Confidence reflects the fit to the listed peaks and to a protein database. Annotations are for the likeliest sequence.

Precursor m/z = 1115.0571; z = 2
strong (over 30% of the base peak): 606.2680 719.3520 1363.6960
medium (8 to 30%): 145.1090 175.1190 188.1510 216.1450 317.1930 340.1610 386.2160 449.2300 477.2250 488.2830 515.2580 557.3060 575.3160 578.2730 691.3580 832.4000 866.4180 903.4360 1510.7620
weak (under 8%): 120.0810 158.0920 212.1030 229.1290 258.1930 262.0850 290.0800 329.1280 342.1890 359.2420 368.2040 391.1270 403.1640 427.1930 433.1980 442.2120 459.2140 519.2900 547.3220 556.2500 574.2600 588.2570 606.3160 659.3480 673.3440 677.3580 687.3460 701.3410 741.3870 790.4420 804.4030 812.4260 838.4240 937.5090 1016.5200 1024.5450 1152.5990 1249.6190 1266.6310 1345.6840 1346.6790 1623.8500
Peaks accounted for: immonium F = 120.0810, cleaved tag = 145.1090, y1-NH3 = 158.0920, y1 = 175.1190, a1 = 188.1510, internal-PN = 212.1030, b1 = 216.1450, internal-TC(cam) = 262.0850, internal-C(cam)E = 290.0800, b2 = 317.1930, internal-PNQ = 340.1610, internal-TC(cam)E = 391.1270, internal-C(cam)EL = 403.1640, internal-PNQS = 427.1930, a3 = 449.2300, b3-H2O = 459.2140, b3 = 477.2250, y5 = 519.2900, internal-PNQSF = 574.2600, a4 = 578.2730, b4-H2O = 588.2570, b4 = 606.2680, y6 = 606.3160, y7-H2O = 659.3480, y13-H2O++ = 673.3440, y7 = 677.3580, internal-PNQSFL = 687.3460, a5 = 691.3580, b5-H2O = 701.3410, b5 = 719.3520, y8 = 790.4420, y15++ = 812.4260, a6 = 838.4240, b6 = 866.4180, y9 = 937.5090, y10 = 1024.5450, y11 = 1152.5990, y12-NH3 = 1249.6190, y13-H2O = 1345.6840, y13-NH3 = 1346.6790, y13 = 1363.6960, y14 = 1510.7620, y15 = 1623.8500
Peptide: (itraq4)-ATC(cam)ELFPNQSFLASGSSIR
Probability: 99%
Alternative assignments: none
Mods: an iTRAQ 4-plex tag on the N-terminus and carbamidomethylation on C3; Elemental formula: C94[13C]3H153N26[15N]O31S; Precursor error: -0.9 ppm; Bond coverage: 14 of 18; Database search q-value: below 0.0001; Stretches of unproven order: P7-N8, G15-I18

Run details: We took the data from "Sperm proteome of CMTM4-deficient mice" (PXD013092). The origin of the sample is Mus musculus. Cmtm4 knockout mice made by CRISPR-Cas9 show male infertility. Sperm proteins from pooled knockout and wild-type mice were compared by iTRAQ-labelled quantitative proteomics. Experimental condition: material: sperm; itraq mix: Cmtm4 knockout and wild type. Digestion enzyme: trypsin. Run on Q Exactive.